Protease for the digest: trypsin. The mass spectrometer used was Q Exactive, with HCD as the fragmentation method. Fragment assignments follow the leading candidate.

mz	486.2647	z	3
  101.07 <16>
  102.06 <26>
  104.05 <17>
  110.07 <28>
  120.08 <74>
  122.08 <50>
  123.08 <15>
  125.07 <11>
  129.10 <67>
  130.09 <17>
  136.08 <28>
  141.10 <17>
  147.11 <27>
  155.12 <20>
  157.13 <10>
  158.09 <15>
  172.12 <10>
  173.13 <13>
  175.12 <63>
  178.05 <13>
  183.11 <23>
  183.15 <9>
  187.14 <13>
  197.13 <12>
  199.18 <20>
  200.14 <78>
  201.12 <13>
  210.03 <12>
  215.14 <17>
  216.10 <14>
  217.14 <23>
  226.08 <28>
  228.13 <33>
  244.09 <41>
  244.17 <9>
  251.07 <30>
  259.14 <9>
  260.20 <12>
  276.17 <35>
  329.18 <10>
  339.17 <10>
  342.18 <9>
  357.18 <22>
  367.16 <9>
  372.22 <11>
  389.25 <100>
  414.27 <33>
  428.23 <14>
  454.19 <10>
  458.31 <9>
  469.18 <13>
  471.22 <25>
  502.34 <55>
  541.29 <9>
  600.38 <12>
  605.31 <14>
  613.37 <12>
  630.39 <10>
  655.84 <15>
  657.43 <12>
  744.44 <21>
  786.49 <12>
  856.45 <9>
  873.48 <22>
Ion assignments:
  175.12 y1
  276.17 y2
  389.25 y3
  502.34 y4
  630.39 y5
  744.44 y6
  873.48 y7
  228.13 b2
  342.18 b3
  471.22 b4
  158.09 y1-NH3
  259.14 y2-NH3
  372.22 y3-NH3
  613.37 y5-NH3
  856.45 y7-NH3
  428.23 y7-H2O++
  454.19 b4-NH3
  200.14 a2
  339.17 internal INE-H2O
  357.18 internal INE
  101.07 immonium Q
  102.06 immonium E
Top hit: NINEIENQILTR (0.99)
Theoretical neutral mass: 1455.7682 Da
Error: +2.8 ppm
Backbone bonds with an ion: 10 of 11
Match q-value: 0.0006
Neutral mass: 1455.772 Da